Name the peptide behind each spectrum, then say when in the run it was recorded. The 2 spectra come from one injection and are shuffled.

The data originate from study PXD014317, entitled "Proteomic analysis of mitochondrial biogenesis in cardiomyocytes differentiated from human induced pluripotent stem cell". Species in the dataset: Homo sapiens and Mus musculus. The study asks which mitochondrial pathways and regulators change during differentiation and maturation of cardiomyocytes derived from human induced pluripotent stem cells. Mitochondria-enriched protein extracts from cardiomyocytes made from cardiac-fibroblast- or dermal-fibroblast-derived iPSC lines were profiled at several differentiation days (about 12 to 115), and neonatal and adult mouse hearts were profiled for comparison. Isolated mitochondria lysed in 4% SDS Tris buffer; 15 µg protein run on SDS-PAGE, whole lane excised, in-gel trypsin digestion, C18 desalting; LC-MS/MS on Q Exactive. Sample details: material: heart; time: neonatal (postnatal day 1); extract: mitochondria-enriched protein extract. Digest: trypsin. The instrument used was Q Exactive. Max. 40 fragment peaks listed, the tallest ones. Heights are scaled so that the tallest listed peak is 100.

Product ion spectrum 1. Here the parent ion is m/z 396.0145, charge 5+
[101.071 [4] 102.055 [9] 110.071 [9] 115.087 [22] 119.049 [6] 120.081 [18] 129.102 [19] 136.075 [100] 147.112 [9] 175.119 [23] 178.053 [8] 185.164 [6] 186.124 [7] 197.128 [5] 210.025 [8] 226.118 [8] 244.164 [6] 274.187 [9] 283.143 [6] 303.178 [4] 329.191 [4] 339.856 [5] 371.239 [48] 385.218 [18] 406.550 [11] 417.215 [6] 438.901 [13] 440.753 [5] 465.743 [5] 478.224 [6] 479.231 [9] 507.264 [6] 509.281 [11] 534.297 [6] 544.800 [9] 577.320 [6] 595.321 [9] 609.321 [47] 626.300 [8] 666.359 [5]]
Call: RLDERPIHAEPQYPVR - 0.99
Fragment annotation: 136.075 = immonium Y, 371.239 = y3+, 609.321 = b10++, 175.119 = y1+, 385.218 = b3+, 438.901 = b11+++, 509.281 = b8++, 406.550 = b10+++, 102.055 = immonium E, 110.071 = immonium H, 544.800 = b9++, 274.187 = y2+, 226.118 = internal PQ, 186.124 = y3++, 534.297 = y4+, 339.856 = b8+++, 197.128 = internal PV, 440.753 = b7++, 101.071 = immonium Q
Recorded at 68.3 min

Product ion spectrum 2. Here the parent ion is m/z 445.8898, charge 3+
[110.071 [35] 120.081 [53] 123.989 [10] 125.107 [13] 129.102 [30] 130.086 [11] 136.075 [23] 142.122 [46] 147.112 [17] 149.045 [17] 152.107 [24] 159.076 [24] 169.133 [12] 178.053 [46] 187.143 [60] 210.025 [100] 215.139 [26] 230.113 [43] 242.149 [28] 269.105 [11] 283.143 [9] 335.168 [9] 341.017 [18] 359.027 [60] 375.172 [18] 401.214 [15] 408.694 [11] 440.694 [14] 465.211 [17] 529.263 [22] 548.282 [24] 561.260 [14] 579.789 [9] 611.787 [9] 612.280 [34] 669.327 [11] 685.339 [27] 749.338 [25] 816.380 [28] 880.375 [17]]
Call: LTGAIMHFGNM[Oxidation]K - 0.95 / LTGAIMHYGNMK - 0.05
More than one peptide fits the precursor and some of the fragments.
Fragment annotation (best match): 187.143 = a2+, 120.081 = immonium F, 230.113 = internal TGA, 110.071 = immonium H, 612.280 = y5+, 129.102 = y1-H2O+, 242.149 = internal GAI, 816.380 = y7-CH4SO+, 685.339 = y6-CH4SO+, 215.139 = b2+, 749.338 = y6+, 548.282 = y5-CH4SO+, 529.263 = y10-CH4SO++, 375.172 = y6++, 465.211 = y4+, 147.112 = y1+, 880.375 = y7+, 401.214 = y4-CH4SO+, 440.694 = y7++, 561.260 = y10++, 408.694 = y7-CH4SO++, 130.086 = y1-NH3+, 611.787 = y11++, 579.789 = y11-CH4SO++
Recorded at 90.5 min